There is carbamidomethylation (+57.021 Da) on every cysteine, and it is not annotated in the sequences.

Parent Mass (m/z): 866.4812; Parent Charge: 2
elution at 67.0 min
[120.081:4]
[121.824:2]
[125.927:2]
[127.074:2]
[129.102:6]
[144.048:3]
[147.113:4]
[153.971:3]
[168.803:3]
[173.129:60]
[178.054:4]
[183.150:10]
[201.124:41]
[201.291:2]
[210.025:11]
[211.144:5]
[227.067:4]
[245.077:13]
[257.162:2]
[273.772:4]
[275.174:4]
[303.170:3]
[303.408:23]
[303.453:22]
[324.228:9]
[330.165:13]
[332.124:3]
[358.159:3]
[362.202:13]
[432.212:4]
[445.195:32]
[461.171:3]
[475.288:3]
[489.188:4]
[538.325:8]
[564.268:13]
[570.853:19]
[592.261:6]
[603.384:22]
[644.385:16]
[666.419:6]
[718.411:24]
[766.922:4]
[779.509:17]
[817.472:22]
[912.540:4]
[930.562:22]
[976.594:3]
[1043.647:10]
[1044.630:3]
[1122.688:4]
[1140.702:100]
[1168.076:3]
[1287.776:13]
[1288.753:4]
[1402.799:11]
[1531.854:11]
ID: SLEDFPLLVDKLSQK
Estimated probability: 0.99
Mods: none
Theoretical neutral mass: 1730.9455 Da
Matched intensity: 80%
Bond coverage: 13 of 14
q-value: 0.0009
Explained peaks: 1140.702 -> y10, 173.129 -> a2, 201.124 -> b2, 445.195 -> b4, 718.411 -> y6, 603.384 -> y5, 930.562 -> y8, 817.472 -> y7, 570.853 -> y10^2, 644.385 -> y11^2, 564.268 -> a5, 1287.776 -> y11, 245.077 -> int. ED, 362.202 -> y3, 330.165 -> b3, 1402.799 -> y12, 1531.854 -> y13, 1043.647 -> y9, 183.150 -> int. PL-28, 324.228 -> int. PLL, 538.325 -> int. PLLVD, 592.261 -> b5, 129.102 -> y1-18, 666.419 -> int. PLLVDK, 211.144 -> int. PL, 275.174 -> y2, 120.081 -> immonium F, 227.067 -> int. ED-18, 1122.688 -> y10-18, 912.540 -> y8-18, 147.113 -> y1, 358.159 -> int. LED, 475.288 -> y4, 257.162 -> y2-18

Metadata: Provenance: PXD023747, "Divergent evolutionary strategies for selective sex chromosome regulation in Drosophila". Sample from Drosophila virilis. Sample conditions: treatment: FLAG-only control pull-down; extract: anti-FLAG affinity purification, on-bead tryptic digest. Enzymatic digestion was performed using trypsin. Note that the data were acquired on Q Exactive HF with HCD fragmentation.